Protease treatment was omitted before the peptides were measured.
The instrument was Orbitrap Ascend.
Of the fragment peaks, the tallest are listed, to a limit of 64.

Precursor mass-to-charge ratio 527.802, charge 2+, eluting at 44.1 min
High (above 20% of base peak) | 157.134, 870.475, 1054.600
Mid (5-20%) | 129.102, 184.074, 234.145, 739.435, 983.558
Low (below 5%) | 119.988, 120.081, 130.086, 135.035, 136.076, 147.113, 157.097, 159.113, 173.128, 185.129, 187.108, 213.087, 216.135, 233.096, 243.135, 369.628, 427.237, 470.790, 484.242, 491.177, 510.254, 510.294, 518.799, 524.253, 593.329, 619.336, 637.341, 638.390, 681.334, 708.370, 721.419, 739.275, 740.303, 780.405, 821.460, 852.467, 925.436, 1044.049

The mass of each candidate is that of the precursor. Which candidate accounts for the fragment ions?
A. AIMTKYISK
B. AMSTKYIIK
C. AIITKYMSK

A, that is, AIMTKYISK.

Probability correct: 0.99
Peaks accounted for: y1-H2O+ at 129.102, y1-NH3+ at 130.086, immonium Y at 136.076, y1+ at 147.113, a2+ at 157.134, b2+ at 185.129, y2-H2O+ at 216.135, int MT at 233.096, y2+ at 234.145, y4+ at 510.294, prec-H2O++ at 518.799, int MTKY at 524.253, y5+ at 638.390, b6+ at 708.370, y6-H2O+ at 721.419, y6+ at 739.435, b7+ at 821.460, y7-H2O+ at 852.467, y7+ at 870.475, y8+ at 983.558, prec+ at 1054.600